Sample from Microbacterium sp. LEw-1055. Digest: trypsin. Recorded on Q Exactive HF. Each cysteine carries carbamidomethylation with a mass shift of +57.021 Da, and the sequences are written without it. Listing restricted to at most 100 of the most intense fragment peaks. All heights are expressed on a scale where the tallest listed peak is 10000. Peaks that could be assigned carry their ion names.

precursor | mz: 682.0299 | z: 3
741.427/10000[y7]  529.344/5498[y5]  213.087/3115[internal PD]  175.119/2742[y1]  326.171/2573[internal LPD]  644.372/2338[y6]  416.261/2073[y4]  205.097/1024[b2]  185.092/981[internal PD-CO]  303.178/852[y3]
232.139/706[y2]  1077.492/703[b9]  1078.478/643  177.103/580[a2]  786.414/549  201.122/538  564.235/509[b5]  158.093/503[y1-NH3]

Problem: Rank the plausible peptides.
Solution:
  FGTEEQKQELLPDLLAGR, probability 0.99

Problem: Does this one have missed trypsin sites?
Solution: 1: after K7.

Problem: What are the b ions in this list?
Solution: b2, b5 and b9.